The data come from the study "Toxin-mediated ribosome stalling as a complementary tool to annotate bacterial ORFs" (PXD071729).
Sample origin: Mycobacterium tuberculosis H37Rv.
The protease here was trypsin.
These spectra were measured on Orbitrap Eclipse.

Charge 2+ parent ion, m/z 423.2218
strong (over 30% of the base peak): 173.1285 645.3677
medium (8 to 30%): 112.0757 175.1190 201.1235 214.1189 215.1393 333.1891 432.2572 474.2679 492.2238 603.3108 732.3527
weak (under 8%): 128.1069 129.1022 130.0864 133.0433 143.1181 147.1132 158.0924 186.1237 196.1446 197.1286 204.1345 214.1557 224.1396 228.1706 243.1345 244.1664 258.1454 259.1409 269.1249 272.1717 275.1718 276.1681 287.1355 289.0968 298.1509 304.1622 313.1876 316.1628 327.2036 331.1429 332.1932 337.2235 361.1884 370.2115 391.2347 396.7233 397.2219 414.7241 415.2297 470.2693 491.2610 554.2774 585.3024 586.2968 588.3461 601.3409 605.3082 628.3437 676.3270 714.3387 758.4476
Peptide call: LEEGIER
Match probability: 99%
Other candidates: none
Modified residues: none | Molecular formula: C35H60N10O14 | Theoretical neutral mass: 844.4290 Da | Precursor error: +0.0 ppm | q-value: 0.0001 | Protein match: Enolase (eno, P9WNL1) | Taxon: Mycobacterium tuberculosis | Neutral mass: 844.429 Da | Order not shown by the fragments: G4-I5
Peak assignments: {"y1-NH3": 158.0924, "y1": 175.1190, "a2": 215.1393, "b2": 243.1345, "y2-NH3": 287.1355, "y2": 304.1622, "y4": 474.2679, "y5-H2O": 585.3024, "y5": 603.3108, "y6-H2O": 714.3387, "y6": 732.3527}
Likely interfering peptide: QLIC[Carbamidomethyl]GAGK, 2+, precursor 423.73. Ions: y1 147.1132, y2 204.1345, y3 275.1718, y4 332.1932, y5 492.2238, y6 605.3082